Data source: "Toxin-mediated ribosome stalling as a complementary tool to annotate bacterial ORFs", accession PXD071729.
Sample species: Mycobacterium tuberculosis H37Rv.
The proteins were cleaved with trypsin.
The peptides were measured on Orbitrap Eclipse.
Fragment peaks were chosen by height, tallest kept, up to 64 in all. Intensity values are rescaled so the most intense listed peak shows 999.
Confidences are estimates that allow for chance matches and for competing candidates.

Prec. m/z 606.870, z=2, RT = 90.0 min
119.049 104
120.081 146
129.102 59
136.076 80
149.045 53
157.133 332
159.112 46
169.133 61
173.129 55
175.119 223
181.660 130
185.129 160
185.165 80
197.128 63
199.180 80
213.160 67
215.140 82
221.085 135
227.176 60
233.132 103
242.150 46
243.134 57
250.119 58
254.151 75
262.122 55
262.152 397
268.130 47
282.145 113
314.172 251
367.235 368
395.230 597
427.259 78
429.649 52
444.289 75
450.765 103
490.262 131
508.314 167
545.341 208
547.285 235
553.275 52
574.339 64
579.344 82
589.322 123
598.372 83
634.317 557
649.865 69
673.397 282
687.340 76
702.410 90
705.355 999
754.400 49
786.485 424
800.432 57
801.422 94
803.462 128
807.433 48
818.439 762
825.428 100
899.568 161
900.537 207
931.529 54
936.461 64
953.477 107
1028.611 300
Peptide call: AIEILQTGVIR, 99%
Modifications: none | Calculated monoisotopic mass: 1211.7238 Da | Share of listed intensity explained: 24% | Backbone bonds with an ion: 7 of 10 | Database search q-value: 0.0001 | Source protein: Putative L-lactate dehydrogenase (lldD, P9WND5) | Protein positions: 373-383 | Taxon: Mycobacterium tuberculosis | Neutral mass: 1211.725 Da | Order not fixed by the main ion series: A1-I2, G8-I10
What each peak is:
119.049 104 unassigned
120.081 146 unassigned
129.102 59 unassigned
136.076 80 unassigned
149.045 53 unassigned
157.133 332 a2
159.112 46 unassigned
169.133 61 unassigned
173.129 55 unassigned
175.119 223 y1
181.660 130 unassigned
185.129 160 b2
185.165 80 unassigned
197.128 63 unassigned
199.180 80 unassigned
213.160 67 unassigned
215.140 82 unassigned
221.085 135 unassigned
227.176 60 unassigned
233.132 103 unassigned
242.150 46 unassigned
243.134 57 unassigned
250.119 58 unassigned
254.151 75 unassigned
262.122 55 unassigned
262.152 397 unassigned
268.130 47 unassigned
282.145 113 unassigned
314.172 251 b3
367.235 368 unassigned
395.230 597 unassigned
427.259 78 b4
429.649 52 unassigned
444.289 75 y4
450.765 103 unassigned
490.262 131 unassigned
508.314 167 unassigned
545.341 208 y5
547.285 235 unassigned
553.275 52 unassigned
574.339 64 unassigned
579.344 82 unassigned
589.322 123 unassigned
598.372 83 unassigned
634.317 557 unassigned
649.865 69 unassigned
673.397 282 y6
687.340 76 unassigned
702.410 90 unassigned
705.355 999 unassigned
754.400 49 unassigned
786.485 424 y7
800.432 57 unassigned
801.422 94 unassigned
803.462 128 unassigned
807.433 48 unassigned
818.439 762 unassigned
825.428 100 unassigned
899.568 161 y8
900.537 207 unassigned
931.529 54 unassigned
936.461 64 unassigned
953.477 107 unassigned
1028.611 300 y9